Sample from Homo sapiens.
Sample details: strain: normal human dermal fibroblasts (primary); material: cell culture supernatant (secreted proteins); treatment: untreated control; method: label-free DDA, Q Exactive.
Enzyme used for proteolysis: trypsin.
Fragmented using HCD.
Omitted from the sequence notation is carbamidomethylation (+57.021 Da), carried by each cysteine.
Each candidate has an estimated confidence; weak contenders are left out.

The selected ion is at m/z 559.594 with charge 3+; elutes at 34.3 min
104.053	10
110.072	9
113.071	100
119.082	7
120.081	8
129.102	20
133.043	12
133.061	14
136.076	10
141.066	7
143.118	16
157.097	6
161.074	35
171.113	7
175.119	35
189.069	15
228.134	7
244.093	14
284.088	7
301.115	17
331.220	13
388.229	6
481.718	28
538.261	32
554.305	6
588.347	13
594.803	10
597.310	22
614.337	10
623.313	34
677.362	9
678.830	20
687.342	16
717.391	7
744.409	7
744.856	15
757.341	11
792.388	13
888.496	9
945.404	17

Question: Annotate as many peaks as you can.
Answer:
175.12	y1
331.22	y2
614.34	y5
481.72	y8 2+
538.26	y9 2+
594.80	y10 2+
623.31	y11 2+
687.34	y12 2+
744.86	y13 2+
189.07	b2
597.31	y5-NH3
757.34	y6-NH3
945.40	y8-NH3
678.83	y12-NH3 2+
161.07	a2
143.12	internal-GL-CO
171.11	internal-GL
244.09	internal-DQ
301.12	internal-DQG
104.05	imm. M
133.04	imm. C(cam)

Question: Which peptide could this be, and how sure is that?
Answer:
#1 GMDQGLLGMCPGERR (confidence 0.99)

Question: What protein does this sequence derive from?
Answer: Peptidyl-prolyl cis-trans isomerase FKBP10 (FKBP10, Q96AY3), residues 213 to 227.

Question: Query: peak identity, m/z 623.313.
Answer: The peak at m/z 623.313 is y11 2+: the last 11 residues (GLLGMCPGERR), charge 2+.

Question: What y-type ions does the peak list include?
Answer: y1, y2, y5, y8, y9, y10, y11, y12 and y13.